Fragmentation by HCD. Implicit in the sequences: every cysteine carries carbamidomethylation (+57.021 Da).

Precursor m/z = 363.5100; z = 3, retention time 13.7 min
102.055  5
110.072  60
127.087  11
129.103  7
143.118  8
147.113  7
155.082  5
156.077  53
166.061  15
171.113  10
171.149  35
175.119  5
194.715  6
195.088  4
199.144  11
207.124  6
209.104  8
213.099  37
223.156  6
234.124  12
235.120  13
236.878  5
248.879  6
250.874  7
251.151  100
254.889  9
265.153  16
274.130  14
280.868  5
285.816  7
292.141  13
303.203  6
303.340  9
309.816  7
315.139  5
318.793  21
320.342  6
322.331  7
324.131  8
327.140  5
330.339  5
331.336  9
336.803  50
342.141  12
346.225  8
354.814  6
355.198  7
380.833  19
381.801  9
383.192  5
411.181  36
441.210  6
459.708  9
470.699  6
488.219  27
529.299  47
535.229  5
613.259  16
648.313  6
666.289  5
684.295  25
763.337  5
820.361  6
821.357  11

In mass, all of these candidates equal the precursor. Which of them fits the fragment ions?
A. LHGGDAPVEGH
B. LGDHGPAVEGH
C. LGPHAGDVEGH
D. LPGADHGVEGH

Best fit: C
Series b and y, matched ions: 7 for A, 8 for B, 12 for C and 8 for D.

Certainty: almost certain
Assigned peaks: 156.077 (y1) | 213.099 (y2) | 342.141 (y3) | 441.210 (y4) | 613.259 (y6) | 684.295 (y7) | 821.357 (y8) | 411.181 (y8++) | 459.708 (y9++) | 488.219 (y10++) | 171.113 (b2) | 648.313 (b7) | 195.088 (y2-H2O) | 324.131 (y3-H2O) | 666.289 (y7-H2O) | 143.118 (a2) | 292.141 (int GPH) | 102.055 (immonium E) | 110.072 (immonium H)